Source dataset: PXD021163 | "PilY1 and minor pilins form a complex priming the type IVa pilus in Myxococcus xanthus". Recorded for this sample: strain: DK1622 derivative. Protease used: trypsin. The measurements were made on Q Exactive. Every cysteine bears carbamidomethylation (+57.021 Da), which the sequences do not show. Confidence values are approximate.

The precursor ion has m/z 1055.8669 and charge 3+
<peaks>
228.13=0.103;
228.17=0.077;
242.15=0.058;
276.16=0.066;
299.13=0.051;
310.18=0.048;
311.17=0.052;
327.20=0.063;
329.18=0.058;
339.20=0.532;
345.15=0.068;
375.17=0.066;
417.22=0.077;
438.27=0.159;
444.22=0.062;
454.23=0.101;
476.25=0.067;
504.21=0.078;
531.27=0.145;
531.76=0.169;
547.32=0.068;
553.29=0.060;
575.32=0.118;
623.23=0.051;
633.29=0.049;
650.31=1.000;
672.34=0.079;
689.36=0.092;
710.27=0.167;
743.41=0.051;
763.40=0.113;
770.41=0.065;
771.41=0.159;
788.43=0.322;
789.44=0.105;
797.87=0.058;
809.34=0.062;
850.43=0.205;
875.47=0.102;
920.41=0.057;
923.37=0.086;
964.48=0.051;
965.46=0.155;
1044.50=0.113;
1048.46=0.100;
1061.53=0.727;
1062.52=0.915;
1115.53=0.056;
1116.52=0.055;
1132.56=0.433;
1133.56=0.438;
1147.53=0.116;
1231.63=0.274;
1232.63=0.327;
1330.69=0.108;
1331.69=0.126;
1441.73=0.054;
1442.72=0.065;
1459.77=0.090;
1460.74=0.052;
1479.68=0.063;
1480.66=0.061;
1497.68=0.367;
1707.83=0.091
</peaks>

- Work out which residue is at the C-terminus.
  K (lysine).

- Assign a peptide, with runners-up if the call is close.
  AGISFVNVSDGSTFDPIQVVAPNSLPNYEK, almost certain, 99%

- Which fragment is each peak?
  {"276.16": "y2", "650.31": "y5", "763.40": "y6", "850.43": "y7", "964.48": "y8", "1061.53": "y9", "531.27": "y9 2+", "1132.56": "y10", "1231.63": "y11", "1330.69": "y12", "242.15": "b3", "329.18": "b4", "476.25": "b5", "575.32": "b6", "689.36": "b7", "788.43": "b8", "875.47": "b9", "1497.68": "b15", "1707.83": "b17", "633.29": "y5-NH3", "1044.50": "y9-NH3", "1115.53": "y10-NH3", "1441.73": "y13-NH3", "311.17": "b4-H2O", "672.34": "b7-NH3", "770.41": "b8-H2O", "771.41": "b8-NH3", "1479.68": "b15-H2O", "1480.66": "b15-NH3", "228.13": "internal QV", "299.13": "internal PNS", "327.20": "internal QVV", "339.20": "internal PIQ", "375.17": "internal PNY", "438.27": "internal PIQV", "454.23": "internal DPIQ", "504.21": "internal PNYE", "1133.56": "y10 iso1", "1232.63": "y11 iso1", "1331.69": "y12 iso1", "1442.72": "y13-NH3 iso1"}

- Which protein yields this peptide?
  Asparagine--tRNA ligase (asnS, Q1DA04), residues 34 to 63.

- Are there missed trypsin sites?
  No missed sites.